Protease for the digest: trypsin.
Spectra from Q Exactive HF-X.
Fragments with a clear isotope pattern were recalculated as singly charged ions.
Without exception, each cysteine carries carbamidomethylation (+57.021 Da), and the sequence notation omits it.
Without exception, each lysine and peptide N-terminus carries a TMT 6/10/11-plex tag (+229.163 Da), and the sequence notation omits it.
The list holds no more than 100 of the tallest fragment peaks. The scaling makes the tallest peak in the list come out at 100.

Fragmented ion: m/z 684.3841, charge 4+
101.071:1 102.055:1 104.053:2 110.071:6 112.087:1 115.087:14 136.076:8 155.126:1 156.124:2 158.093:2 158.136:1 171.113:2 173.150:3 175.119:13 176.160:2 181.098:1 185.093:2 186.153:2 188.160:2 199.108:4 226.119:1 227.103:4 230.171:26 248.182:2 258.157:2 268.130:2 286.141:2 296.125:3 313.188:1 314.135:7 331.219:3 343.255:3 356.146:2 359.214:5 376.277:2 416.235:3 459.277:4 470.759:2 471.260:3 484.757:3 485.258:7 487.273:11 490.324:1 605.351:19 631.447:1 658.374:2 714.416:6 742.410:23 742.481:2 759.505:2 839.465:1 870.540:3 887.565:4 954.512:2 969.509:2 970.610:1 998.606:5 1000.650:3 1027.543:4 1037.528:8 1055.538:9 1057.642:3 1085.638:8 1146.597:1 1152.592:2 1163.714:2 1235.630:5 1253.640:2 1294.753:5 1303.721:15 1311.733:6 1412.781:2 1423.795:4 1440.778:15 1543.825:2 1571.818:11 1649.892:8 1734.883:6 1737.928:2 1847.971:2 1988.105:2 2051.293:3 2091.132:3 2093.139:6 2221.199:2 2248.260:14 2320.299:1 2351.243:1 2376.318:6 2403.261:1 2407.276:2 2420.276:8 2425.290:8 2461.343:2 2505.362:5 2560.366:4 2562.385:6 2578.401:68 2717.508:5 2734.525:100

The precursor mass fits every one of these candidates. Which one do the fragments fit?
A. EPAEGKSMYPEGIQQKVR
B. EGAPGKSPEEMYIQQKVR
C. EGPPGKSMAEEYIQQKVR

Choose B, EGAPGKSPEEMYIQQKVR.

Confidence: 99%
Assigned peaks: 175.119 -> y1, 631.447 -> y3, 759.505 -> y4, 887.565 -> y5, 1000.650 -> y6, 1163.714 -> y7, 1294.753 -> y8, 1423.795 -> y9, 1649.892 -> y11, 2248.260 -> y15, 2376.318 -> y17, 359.214 -> b1, 416.235 -> b2, 487.273 -> b3, 998.606 -> b6, 1085.638 -> b7, 1311.733 -> b9, 1440.778 -> b10, 1571.818 -> b11, 1734.883 -> b12, 1847.971 -> b13, 2461.343 -> b16, 158.093 -> y1-NH3, 742.481 -> y4-NH3, 870.540 -> y5-NH3, 331.219 -> a1, 459.277 -> a3, 970.610 -> a6, 1057.642 -> a7, 1412.781 -> a10, 1543.825 -> a11, 2734.525 -> parent, 226.119 -> GAP internal, 296.125 -> SPE-H2O internal, 314.135 -> SPE internal, 356.146 -> PEE internal, 101.071 -> Q immonium, 102.055 -> E immonium, 104.053 -> M immonium, 112.087 -> R-NH3 immonium, 136.076 -> Y immonium, 230.171 -> intact tag